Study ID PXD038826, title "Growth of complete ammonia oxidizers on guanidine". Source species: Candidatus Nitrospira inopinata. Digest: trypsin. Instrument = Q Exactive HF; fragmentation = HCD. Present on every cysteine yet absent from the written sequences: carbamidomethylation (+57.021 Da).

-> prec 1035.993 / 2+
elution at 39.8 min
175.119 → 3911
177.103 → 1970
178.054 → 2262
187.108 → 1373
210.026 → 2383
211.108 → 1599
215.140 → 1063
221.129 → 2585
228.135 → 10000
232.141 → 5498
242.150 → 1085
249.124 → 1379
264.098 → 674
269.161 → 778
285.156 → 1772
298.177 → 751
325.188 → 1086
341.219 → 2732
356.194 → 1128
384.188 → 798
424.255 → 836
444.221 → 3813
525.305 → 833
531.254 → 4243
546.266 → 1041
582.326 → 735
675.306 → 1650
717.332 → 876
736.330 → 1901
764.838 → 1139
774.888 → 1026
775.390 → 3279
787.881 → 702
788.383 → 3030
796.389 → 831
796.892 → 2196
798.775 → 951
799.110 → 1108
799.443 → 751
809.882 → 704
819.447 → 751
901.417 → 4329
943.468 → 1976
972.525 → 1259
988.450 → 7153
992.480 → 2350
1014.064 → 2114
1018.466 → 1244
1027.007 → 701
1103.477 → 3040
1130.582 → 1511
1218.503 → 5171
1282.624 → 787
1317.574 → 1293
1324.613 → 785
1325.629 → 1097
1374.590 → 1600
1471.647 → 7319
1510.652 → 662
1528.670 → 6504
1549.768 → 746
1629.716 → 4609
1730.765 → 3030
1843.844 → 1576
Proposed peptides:
- VQLTTGPGVDDSPSWSPDGR (0.99)
Modifications: none
Calculated mass: 2069.9654 Da
Intensity explained: 63%
Source protein: TolB protein, periplasmic protein involved in the tonb-independent uptake of group A colicins (NITINOP_1947, A0A0S4KRE9)
Location: 383-402
Taxon: Candidatus Nitrospira
Measured neutral mass: 2069.971 Da
Interpreted peaks: 175.12 -> y1, 232.14 -> y2, 444.22 -> y4, 531.25 -> y5, 717.33 -> y6, 901.42 -> y8, 988.45 -> y9, 1103.48 -> y10, 1218.50 -> y11, 1317.57 -> y12, 1374.59 -> y13, 1471.65 -> y14, 736.33 -> y14 2+, 1528.67 -> y15, 764.84 -> y15 2+, 1629.72 -> y16, 1730.77 -> y17, 1843.84 -> y18, 228.14 -> b2, 341.22 -> b3, 1510.65 -> y15-H2O, 211.11 -> b2-NH3, 424.26 -> b4-H2O, 525.31 -> b5-H2O, 582.33 -> b6-H2O, 215.14 -> int LT, 242.15 -> int QL